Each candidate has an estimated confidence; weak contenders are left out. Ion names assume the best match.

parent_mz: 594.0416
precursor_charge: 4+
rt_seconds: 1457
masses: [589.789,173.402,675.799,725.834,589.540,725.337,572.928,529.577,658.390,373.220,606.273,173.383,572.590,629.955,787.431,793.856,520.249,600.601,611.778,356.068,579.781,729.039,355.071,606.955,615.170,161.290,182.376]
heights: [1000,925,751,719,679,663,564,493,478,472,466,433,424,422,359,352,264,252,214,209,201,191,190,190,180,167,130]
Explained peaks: 373.220 -> y3 +PTR | 658.390 -> y6 +TAI | 787.431 -> y7 +E | 675.799 -> b11²⁺ | 725.337 -> b12²⁺ +V | 793.856 -> b13²⁺ +H | 529.577 -> b13³⁺ | 572.590 -> b14³⁺ +E | 606.273 -> b15³⁺ +T | 629.955 -> b16³⁺ +A | 589.540 -> prec-H2O⁴⁺ | 589.789 -> prec-NH3⁴⁺ | 572.928 -> b14³⁺ 13C | 725.834 -> b12²⁺ 13C
Potential peptides:
1. TAYRVERDDDEVHETAIPTR | 0.90
Precursor error: +0.7 ppm
Intensity explained: 69%
Backbone bonds with an ion: 7 of 19
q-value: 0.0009
Neutral mass: 2372.137 Da

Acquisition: The origin of the sample is Ferrimicrobium acidiphilum DSM 19497. Experimental condition: run type: fraction series; strain: DSM 19497; material: cells; fraction: basic reverse phase fraction 03. The proteins were cleaved with trypsin. MS/MS on Orbitrap Fusion, fragmentation by HCD.